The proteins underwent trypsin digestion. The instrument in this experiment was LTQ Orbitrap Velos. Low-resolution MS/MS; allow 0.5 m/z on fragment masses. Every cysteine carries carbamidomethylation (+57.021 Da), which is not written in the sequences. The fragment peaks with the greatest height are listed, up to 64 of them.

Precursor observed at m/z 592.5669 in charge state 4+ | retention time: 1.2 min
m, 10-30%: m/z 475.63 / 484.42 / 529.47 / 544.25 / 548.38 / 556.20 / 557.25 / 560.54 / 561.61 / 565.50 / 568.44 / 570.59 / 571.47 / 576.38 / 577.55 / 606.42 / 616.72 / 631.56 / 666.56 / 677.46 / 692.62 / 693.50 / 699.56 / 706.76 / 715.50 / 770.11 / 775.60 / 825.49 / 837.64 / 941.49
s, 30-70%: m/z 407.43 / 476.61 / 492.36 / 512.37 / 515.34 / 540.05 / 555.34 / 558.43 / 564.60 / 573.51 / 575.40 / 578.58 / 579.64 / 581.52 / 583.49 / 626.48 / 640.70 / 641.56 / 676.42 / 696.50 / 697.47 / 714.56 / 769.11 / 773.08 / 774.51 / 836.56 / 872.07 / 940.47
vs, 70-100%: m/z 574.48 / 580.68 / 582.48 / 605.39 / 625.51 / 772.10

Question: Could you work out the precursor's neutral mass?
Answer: Applying (m/z − 1.00728) × 4 yields 2366.238 Da.

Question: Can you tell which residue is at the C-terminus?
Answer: R (arginine).

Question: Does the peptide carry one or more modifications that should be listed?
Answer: No, none to report.

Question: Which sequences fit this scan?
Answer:
1) RIELLAEDFSDKHHALFLGR: very high

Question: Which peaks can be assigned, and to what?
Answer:
492.36  y4
605.39  y5
676.42  y6
714.56  y12++
772.10  y13++
836.56  y14++
872.07  y15++
512.37  b4
625.51  b5
696.50  b6
825.49  b7
940.47  b8
606.42  y5 isotope
677.46  y6 isotope
697.47  b6 isotope
941.49  b8 isotope